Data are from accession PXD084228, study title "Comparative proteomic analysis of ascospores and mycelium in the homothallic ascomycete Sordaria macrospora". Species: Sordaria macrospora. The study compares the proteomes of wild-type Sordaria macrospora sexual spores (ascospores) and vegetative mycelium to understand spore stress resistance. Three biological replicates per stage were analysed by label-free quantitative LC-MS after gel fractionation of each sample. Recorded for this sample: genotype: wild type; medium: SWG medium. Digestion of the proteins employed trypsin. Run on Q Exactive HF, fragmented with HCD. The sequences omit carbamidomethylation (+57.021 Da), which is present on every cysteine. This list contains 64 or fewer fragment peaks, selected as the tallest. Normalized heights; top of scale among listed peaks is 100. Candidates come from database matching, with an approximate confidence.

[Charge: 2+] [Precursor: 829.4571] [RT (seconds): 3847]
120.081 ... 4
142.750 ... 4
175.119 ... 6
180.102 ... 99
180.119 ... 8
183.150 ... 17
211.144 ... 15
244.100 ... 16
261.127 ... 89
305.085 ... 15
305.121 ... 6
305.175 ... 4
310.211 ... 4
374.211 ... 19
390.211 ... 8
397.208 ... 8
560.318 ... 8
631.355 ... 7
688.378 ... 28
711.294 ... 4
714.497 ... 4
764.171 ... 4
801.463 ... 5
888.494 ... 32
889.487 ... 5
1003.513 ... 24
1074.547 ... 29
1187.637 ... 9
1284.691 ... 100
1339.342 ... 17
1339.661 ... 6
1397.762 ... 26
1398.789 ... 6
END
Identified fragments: {"y(1) +R": 175.119, "y(4) +GAS": 390.211, "y(6) +AV": 560.318, "y(7) +A": 631.355, "y(8) +G": 688.378, "y(9) +L": 801.463, "y(10) +S": 888.494, "y(11) +D": 1003.513, "y(12) +A": 1074.547, "y(13) +L": 1187.637, "y(14) +P": 1284.691, "y(15) +L": 1397.762, "b(2) +IM(ox)": 261.127, "b(3) +L": 374.211, "b(3)-CH4SO": 310.211, "int(LP-CO)": 183.150, "int(LP)": 211.144, "int(PLAD)": 397.208}
Sequence: IM(ox)LPLADSLGAAVGASR, 0.99
PTMs: oxidation on M2
Calculated mass: 1656.8869 Da
Precursor error: +7.7 ppm
Share of listed intensity explained: 68%
Cleavages seen: 12 of 16
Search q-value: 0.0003
Protein match: Probable electron transfer flavoprotein subunit alpha (SMACR_01843, A0A8S9A3W1)
Location: 249-265
Order taken from the database: I1-M2, A12-V13, G14-S16